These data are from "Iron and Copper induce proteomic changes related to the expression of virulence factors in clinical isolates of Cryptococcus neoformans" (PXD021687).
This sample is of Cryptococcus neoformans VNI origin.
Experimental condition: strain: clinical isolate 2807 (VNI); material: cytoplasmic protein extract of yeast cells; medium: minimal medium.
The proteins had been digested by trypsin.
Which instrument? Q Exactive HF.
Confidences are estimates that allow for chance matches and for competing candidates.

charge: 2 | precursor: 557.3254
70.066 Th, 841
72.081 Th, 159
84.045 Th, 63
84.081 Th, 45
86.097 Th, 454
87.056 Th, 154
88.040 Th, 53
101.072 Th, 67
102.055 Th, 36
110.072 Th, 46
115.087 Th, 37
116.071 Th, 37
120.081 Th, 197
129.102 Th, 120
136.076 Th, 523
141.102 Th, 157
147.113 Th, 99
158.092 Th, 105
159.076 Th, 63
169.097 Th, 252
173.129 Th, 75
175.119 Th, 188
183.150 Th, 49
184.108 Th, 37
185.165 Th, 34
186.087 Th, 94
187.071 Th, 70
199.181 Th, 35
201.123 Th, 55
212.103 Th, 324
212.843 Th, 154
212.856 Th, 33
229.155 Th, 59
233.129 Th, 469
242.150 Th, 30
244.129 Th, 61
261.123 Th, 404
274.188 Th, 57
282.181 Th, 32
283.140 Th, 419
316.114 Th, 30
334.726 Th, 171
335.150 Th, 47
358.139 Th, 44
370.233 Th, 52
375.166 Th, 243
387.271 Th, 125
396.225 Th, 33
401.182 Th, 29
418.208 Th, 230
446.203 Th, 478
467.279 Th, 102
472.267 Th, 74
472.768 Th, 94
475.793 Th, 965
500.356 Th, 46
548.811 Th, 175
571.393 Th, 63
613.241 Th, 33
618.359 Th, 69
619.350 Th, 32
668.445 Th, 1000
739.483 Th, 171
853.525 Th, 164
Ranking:
1) YPNAPAILVR, secure
Chemical formula: C52H84N14O13
Monoisotopic mass: 1112.6342 Da
Matched intensity: 81%
Bond coverage: 9 of 9
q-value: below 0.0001
From protein: Methylthioribulose-1-phosphate dehydratase (MDE1, J9VZY2)
Protein positions: 193-202
Organism: Cryptococcus neoformans
Neutral mass: 1112.636 Da
Residues the ladder does not order: none
Explained peaks: y6 at 668.445; y9 2+ at 475.793; immonium P at 70.066; immonium Y at 136.076; b4 at 446.203; a2 at 233.129; immonium L/I at 86.097; internal-PNA at 283.140; b2 at 261.123; internal-PN at 212.103; internal-AP at 169.097; b3 at 375.166; a4 at 418.208; y1 at 175.119; p-NH3 2+ at 548.811; y7 at 739.483; y6 2+ at 334.726; y8 at 853.525; immonium V at 72.081; internal-AP-CO at 141.102; immonium N at 87.056; y3 at 387.271; y1-NH3 at 158.092; y9-NH3 2+ at 467.279; internal-NA at 186.087; y5 at 571.393; y2 at 274.188; y4 at 500.356; b3-NH3 at 358.139; internal-PN-CO at 184.108; internal-PAI at 282.181